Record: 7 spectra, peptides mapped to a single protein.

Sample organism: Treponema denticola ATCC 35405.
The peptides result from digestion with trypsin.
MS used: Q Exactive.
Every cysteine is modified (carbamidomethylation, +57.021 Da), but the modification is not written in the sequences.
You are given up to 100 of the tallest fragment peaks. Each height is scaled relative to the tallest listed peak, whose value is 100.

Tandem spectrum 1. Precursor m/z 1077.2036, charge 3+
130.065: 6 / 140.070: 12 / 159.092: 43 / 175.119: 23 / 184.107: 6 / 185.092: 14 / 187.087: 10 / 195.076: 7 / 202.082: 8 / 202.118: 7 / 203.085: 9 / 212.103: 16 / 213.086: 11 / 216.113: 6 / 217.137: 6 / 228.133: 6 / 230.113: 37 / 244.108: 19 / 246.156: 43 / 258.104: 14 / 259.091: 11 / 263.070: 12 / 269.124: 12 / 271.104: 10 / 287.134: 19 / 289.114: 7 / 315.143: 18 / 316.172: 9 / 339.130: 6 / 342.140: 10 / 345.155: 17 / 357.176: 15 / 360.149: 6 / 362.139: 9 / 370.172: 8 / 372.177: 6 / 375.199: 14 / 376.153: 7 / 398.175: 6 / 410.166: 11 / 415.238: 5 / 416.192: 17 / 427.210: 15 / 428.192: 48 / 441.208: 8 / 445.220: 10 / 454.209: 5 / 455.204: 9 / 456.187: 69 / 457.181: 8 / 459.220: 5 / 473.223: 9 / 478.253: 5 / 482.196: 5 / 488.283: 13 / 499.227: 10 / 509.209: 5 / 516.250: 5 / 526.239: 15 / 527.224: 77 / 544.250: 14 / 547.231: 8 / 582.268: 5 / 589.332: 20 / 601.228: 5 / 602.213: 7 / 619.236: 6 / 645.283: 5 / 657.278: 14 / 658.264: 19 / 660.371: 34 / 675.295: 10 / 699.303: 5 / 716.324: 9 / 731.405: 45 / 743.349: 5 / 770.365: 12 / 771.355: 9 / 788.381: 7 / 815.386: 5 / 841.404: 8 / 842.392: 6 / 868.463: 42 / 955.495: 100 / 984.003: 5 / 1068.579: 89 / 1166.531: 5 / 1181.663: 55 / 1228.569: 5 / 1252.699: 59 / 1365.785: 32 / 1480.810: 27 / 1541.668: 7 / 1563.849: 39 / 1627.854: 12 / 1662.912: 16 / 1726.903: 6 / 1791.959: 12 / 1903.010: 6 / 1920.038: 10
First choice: QTGWAMLASNSVQEVM[+15.9949]DLAIISHAATLEAR
Certainty: 0.99
Not ruled out: nothing close
Annotation:
ion	m/z
Imm-W	159.092
y1	175.119
int. SN	202.082
a2	202.118
int. AM	203.085
b2-H2O	212.103
b2-NH3	213.086
int. GW-CO	216.113
int. VQ	228.133
b2	230.113
int. GW	244.108
y2	246.156
int. M[+15.9949]D	263.070
b3-H2O	269.124
int. SNS-H2O	271.104
b3	287.134
int. SNS	289.114
int. GWA	315.143
int. TGW	345.155
int. VQE	357.176
int. ASNS	360.149
int. VM[+15.9949]D	362.139
y3	375.199
int. EVM[+15.9949]	376.153
int. TGWA	416.192
b4-H2O	455.204
b4-NH3	456.187
y9(2+)	478.253
y4	488.283
b5-H2O	526.239
b5-NH3	527.224
b5	544.250
y5	589.332
b6-H2O	657.278
b6-NH3	658.264
y6	660.371
b6	675.295
y7	731.405
b7-H2O	770.365
b7-NH3	771.355
b7	788.381
b8-H2O	841.404
b8-NH3	842.392
y8	868.463
y9	955.495
y18-NH3(2+)	984.003
y10	1068.579
y11	1181.663
b12-H2O	1228.569
y12	1252.699
y13	1365.785
y14	1480.810
y15-CH4SO	1563.849
y15	1627.854
y16-CH4SO	1662.912
y16	1726.903
y17-CH4SO	1791.959

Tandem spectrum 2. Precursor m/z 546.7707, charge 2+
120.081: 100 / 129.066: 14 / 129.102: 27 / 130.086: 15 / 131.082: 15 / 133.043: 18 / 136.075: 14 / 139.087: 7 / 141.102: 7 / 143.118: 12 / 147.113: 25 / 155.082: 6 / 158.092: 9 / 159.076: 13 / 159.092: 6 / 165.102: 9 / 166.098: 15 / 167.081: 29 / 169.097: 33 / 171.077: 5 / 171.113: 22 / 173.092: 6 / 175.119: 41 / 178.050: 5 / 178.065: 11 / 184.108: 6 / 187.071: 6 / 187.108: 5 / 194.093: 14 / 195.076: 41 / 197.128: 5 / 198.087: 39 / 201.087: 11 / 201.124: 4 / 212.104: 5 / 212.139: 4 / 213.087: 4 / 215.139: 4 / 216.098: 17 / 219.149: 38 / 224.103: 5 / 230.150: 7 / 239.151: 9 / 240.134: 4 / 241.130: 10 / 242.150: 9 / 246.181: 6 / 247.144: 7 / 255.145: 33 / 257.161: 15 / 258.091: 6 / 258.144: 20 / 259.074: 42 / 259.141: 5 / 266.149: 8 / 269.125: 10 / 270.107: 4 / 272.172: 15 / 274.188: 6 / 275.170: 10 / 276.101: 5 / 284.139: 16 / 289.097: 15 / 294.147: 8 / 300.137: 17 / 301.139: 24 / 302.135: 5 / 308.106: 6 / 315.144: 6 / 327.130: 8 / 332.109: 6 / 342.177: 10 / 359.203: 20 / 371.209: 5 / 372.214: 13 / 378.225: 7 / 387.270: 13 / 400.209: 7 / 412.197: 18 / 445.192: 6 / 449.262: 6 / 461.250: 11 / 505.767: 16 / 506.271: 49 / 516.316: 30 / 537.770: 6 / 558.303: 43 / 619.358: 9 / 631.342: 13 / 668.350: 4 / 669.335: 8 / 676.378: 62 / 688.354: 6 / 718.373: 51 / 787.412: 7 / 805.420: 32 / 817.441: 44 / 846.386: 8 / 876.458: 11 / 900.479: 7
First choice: QM[+15.9949]VSDELVR
Certainty: 0.99
Not ruled out: nothing close
Annotation:
ion	m/z
y1-NH3	158.092
y1	175.119
b2-CH4SO	212.104
y2-NH3	257.161
b2-H2O	258.091
b2-NH3	259.074
y2	274.188
b2	276.101
y3	387.270
y4	516.316
prec-H2O(2+)	537.770
y5	631.342
y6	718.373
y7	817.441
y8-CH4SO	900.479
Further peaks fit a co-eluting peptide: AGSAEGIFSPR (2+, m/z 546.28): b2 129.066, b3 216.098, y2 272.172, y3 359.203, y4 506.271, y5 619.358, y6 676.378, y7 805.420, y8 876.458

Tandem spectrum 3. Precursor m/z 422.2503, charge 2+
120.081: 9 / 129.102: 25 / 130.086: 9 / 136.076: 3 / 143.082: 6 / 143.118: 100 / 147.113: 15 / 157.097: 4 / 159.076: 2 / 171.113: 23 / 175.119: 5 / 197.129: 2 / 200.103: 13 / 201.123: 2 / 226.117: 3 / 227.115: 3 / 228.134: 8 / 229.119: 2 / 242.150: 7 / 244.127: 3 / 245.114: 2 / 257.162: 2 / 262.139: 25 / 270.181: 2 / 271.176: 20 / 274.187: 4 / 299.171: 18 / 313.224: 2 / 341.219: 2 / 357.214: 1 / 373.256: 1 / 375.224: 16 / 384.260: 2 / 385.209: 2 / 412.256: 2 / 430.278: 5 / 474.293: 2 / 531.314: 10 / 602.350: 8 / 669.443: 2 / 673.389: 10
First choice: GIAAGVIDK
Certainty: 0.99
Not ruled out: nothing close
Annotation:
ion	m/z
y1-H2O	129.102
y1-NH3	130.086
int. AA	143.082
a2	143.118
y1	147.113
int. GV	157.097
b2	171.113
int. AAG	200.103
int. ID-CO	201.123
int. AGV	228.134
int. ID	229.119
b3	242.150
y2-H2O	244.127
y2-NH3	245.114
y2	262.139
int. GVI	270.181
int. AAGV	299.171
int. AGVI	341.219
y3-H2O	357.214
y3	375.224
int. GVID	385.209
y4	474.293
y5	531.314
y6	602.350
y7	673.389

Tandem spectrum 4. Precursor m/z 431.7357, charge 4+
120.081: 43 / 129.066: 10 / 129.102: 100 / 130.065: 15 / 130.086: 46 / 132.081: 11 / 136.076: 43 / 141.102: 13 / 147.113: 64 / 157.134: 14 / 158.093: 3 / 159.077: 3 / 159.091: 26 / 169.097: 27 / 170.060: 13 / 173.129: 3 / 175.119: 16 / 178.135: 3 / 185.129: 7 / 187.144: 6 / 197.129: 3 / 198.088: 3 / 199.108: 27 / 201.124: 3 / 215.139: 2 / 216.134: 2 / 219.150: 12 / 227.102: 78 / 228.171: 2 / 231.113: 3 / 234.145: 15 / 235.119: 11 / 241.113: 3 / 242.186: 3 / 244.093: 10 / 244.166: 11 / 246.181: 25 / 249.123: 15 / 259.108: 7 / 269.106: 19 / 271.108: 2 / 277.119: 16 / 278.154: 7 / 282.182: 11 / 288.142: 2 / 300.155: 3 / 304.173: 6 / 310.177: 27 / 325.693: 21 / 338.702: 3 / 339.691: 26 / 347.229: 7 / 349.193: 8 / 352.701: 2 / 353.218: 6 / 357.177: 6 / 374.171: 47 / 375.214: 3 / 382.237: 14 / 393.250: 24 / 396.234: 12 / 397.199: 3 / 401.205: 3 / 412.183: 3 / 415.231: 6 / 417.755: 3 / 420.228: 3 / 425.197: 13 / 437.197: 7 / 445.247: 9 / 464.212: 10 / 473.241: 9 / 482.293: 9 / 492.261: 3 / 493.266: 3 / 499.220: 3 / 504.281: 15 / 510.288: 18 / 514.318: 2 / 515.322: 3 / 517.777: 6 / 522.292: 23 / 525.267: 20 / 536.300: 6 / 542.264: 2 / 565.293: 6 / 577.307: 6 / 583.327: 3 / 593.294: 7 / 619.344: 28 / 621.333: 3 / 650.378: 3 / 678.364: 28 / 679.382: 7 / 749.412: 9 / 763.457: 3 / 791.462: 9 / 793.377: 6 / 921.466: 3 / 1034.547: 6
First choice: LKMHPAIAGDAPEFVK
Certainty: 0.99
Not ruled out: nothing close
Annotation:
ion	m/z
Imm-F	120.081
y1-H2O	129.102
y1-NH3	130.086
y1	147.113
y3(2+)	197.129
y2-H2O	228.171
b2	242.186
int. AGD	244.093
y2	246.181
int. PAI	282.182
b5(2+)	304.173
y5(2+)	310.177
b6(2+)	339.691
int. PAIA	353.218
int. IAGD	357.177
int. PEF	374.171
y3	393.250
b7(2+)	396.234
int. KMH	397.199
int. MHPA	437.197
int. PEFV	473.241
a4	482.293
y4-H2O	504.281
b4	510.288
b10(2+)	517.777
y4	522.292
int. PAIAGD	525.267
y5	619.344
b7	791.462
b10	1034.547

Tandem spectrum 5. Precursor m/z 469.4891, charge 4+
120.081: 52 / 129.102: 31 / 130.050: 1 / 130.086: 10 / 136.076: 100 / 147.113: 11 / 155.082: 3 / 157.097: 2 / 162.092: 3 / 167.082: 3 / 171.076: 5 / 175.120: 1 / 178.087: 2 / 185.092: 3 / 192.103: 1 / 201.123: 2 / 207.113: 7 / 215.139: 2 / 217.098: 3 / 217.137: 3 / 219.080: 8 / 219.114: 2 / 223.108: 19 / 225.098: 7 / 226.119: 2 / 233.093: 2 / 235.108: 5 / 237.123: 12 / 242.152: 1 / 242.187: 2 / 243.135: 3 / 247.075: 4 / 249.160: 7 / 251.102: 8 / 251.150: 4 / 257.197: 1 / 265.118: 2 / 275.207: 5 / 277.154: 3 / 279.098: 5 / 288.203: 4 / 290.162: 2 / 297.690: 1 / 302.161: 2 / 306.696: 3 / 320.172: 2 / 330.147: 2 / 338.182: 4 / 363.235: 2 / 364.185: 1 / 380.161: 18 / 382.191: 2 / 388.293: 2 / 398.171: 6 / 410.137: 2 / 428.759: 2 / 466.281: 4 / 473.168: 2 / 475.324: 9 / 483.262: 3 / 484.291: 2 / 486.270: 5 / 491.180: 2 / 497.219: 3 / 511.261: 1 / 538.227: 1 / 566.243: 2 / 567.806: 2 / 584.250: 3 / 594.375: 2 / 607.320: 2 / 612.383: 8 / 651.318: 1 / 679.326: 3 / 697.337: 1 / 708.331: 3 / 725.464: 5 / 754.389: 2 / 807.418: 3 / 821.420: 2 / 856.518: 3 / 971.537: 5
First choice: FSYLETYDMLHSLKK
Certainty: 0.99
Not ruled out: nothing close
Annotation:
ion	m/z
Imm-F	120.081
y1-H2O	129.102
y1-NH3	130.086
Imm-Y	136.076
y1	147.113
int. SL	201.123
a2	207.113
int. LE-CO	215.139
b2-H2O	217.098
int. DM-CO	219.080
int. SY-CO	223.108
int. HS	225.098
int. SY-H2O	233.093
b2	235.108
int. TY-CO	237.123
int. LK	242.187
int. LE	243.135
int. DM	247.075
int. YL-CO	249.160
int. SY	251.102
int. LH	251.150
y2-H2O	257.197
int. TY	265.118
y2	275.207
int. YL	277.154
int. YD	279.098
y5-H2O(2+)	297.690
y5(2+)	306.696
int. LHS-H2O	320.172
int. LHS	338.182
y6(2+)	363.235
int. SYL	364.185
b3-H2O	380.161
int. MLH	382.191
y3	388.293
b3	398.171
int. YDM	410.137
y7(2+)	428.759
int. HSLK	466.281
y4	475.324
a4	483.262
y8(2+)	486.270
int. DMLH	497.219
b4	511.261
y9(2+)	567.806
y5-H2O	594.375
y5	612.383
y6	725.464
y7	856.518
y8	971.537

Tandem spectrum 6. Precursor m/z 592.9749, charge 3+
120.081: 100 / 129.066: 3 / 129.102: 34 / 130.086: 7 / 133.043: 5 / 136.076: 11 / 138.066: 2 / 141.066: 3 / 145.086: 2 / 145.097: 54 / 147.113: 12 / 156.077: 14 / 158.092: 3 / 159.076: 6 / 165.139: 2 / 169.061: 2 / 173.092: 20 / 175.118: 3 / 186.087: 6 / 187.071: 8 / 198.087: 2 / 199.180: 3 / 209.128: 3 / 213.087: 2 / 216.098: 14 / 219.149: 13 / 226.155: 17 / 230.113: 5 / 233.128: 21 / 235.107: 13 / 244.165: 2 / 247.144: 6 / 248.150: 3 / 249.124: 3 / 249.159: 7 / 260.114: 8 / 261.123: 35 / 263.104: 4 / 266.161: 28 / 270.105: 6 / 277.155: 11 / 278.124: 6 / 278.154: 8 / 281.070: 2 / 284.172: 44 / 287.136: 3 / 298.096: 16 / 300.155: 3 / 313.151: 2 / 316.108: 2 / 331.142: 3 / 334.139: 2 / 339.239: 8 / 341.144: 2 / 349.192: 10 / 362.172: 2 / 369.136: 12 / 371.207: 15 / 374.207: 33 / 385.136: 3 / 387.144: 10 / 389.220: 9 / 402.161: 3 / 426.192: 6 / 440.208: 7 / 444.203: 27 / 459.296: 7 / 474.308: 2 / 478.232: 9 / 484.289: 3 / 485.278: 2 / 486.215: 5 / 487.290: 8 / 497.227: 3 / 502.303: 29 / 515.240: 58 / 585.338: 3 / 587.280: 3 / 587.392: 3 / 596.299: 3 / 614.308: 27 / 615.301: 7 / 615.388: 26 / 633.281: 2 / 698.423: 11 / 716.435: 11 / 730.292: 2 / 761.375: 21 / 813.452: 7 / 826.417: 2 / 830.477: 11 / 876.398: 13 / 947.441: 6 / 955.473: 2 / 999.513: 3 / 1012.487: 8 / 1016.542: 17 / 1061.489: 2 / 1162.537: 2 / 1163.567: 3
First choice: KPYLITNADFVACHK
Certainty: 0.99
Not ruled out: nothing close
Annotation:
ion	m/z
Imm-F	120.081
y1-H2O	129.102
y1-NH3	130.086
Imm-C(cam)	133.043
Imm-Y	136.076
y1	147.113
int. NA-CO	158.092
int. AD-CO	159.076
int. NA	186.087
int. AD	187.071
int. TN-H2O	198.087
b2-NH3	209.128
int. TN	216.098
int. FV-CO	219.149
b2	226.155
int. PY-CO	233.128
int. DF-CO	235.107
int. FV	247.144
int. YL-CO	249.159
int. PY	261.123
int. DF	263.104
y2-H2O	266.161
int. YL	277.155
y2	284.172
int. TNA	287.136
int. CH	298.096
int. VAC	331.142
int. ADF	334.139
int. DFV	362.172
int. ACH	369.136
b3-H2O	371.207
int. PYL	374.207
b3	389.220
int. TNAD	402.161
y3-H2O	426.192
y3	444.203
a4	474.308
b4-H2O	484.289
b4-NH3	485.278
int. PYLI	487.290
y4-H2O	497.227
b4	502.303
y4	515.240
a5	587.392
y5	614.308
b5	615.388
b6-H2O	698.423
b6	716.435
y6	761.375
b7-NH3	813.452
b7	830.477
y7	876.398
y8	947.441
b9-NH3	999.513
b9	1016.542
y9	1061.489
y10	1162.537

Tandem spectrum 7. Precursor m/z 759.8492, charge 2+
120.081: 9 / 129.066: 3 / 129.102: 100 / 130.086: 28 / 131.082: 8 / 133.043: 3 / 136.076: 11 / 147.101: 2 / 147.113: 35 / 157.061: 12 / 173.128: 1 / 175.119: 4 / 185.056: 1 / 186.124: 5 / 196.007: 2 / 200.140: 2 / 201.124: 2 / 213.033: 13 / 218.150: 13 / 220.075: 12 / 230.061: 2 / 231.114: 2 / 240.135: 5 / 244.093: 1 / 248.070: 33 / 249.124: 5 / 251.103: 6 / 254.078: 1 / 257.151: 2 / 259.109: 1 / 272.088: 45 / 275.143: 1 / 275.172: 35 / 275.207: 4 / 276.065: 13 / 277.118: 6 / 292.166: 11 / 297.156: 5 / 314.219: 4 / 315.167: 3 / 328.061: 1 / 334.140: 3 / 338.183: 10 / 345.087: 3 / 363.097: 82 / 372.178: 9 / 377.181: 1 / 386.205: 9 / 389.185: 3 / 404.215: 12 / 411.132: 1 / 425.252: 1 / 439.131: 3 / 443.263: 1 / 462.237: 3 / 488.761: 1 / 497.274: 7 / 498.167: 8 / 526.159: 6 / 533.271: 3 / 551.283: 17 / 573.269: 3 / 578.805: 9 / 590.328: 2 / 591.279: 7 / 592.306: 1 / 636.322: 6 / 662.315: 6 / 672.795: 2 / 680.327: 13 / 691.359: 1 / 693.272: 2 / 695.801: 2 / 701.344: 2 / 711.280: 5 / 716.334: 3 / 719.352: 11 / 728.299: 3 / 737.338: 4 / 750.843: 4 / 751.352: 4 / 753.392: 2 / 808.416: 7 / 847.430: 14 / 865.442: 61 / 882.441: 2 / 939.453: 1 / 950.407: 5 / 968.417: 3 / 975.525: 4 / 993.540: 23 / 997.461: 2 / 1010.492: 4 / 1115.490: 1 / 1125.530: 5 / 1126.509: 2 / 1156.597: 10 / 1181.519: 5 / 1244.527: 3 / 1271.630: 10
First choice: SCDYKGKEFEGAK
Certainty: 0.99
Not ruled out: nothing close
Annotation:
ion	m/z
Imm-F	120.081
int. GA	129.066
y1-H2O	129.102
y1-NH3	130.086
Imm-C(cam)	133.043
Imm-Y	136.076
y1	147.113
int. KG	186.124
y2-H2O	200.140
y2-NH3	201.124
y2	218.150
a2	220.075
b2-H2O	230.061
b2	248.070
int. EF-CO	249.124
int. EF-H2O	259.109
y3	275.172
int. CD	276.065
int. EF	277.118
int. YK	292.166
int. GKE-H2O	297.156
int. KGK	314.219
int. GKE	315.167
int. FEG	334.140
b3-H2O	345.087
b3	363.097
y4-H2O	386.205
y4	404.215
int. CDY	439.131
int. KGKE	443.263
int. GKEF	462.237
y9-NH3(2+)	488.761
y9(2+)	497.274
a4	498.167
b4	526.159
y5-H2O	533.271
y5	551.283
y10(2+)	578.805
y11(2+)	636.322
y6-H2O	662.315
y6	680.327
b6-H2O	693.272
b6	711.280
y12(2+)	716.334
prec-H2O(2+)	750.843
prec-H2O(2+) iso1	751.352
y7	808.416
y8-H2O	847.430
y8	865.442
b8-H2O	950.407
b8	968.417
y9-H2O	975.525
y9	993.540
b9	1115.490
y10	1156.597
b10	1244.527
y11	1271.630

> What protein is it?
Pyruvate ferredoxin/flavodoxin oxidoreductase family protein (TDE_0665, Q73PY0).

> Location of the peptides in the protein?
QTGWAMLASNSVQEVMDLAIISHAATLEAR (137-166), QMVSDELVR (195-203), KPYLITNADFVACHK (485-499), FSYLETYDMLHSLKK (500-514), LKMHPAIAGDAPEFVK (633-648), SCDYKGKEFEGAK (731-743), GIAAGVIDK (917-925).

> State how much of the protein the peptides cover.
Residue count: 107 covered of 1186 total (9%).